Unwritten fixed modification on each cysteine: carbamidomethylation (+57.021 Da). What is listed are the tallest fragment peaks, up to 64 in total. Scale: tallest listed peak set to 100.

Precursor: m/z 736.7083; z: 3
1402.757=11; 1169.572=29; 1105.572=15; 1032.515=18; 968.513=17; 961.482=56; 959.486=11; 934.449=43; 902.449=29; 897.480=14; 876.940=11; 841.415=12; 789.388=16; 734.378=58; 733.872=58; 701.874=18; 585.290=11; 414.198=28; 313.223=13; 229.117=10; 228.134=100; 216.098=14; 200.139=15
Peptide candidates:
#1 GGLIDASQPTVHAPTM(ox)GEALAR | very likely
Formula: C93H154N28O32S | Theoretical neutral mass: 2207.1005 Da | Precursor mass error: +1.2 ppm | Share of listed intensity explained: 94% | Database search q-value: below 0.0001 | Protein match: Dihydroxy-acid dehydratase (ilvD, B8H367) | Location: 342-363 | Order not fixed by the main ion series: G1-L3, S7-Q8, P9-V11, P14-R22
Fragment annotation: a3 200.139; int(SQ) 216.098; b3 228.134; int(ID) 229.117; int(SQPT) 414.198; y11(2+) 585.290; y14-CH4SO(2+) 701.874; y14(2+) 733.872; y14(2+)+i 734.378; y15-NH3(2+) 789.388; y16(2+) 841.415; y17(2+) 876.940; y9-CH4SO 897.480; y18-CH4SO(2+) 902.449; y18(2+) 934.449; y9 961.482; y10-CH4SO 968.513; y10 1032.515; y11-CH4SO 1105.572; y11 1169.572

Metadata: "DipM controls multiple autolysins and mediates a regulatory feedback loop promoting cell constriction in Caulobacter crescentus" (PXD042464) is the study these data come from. Derived from Caulobacter vibrioides. Sample conditions: strain: NA1000 derivative; material: cells; extract: anti-FLAG co-immunoprecipitation after formaldehyde crosslinking. Enzymatic digestion was performed using trypsin. Instrument used: Q Exactive Plus. Fragmentation used: HCD.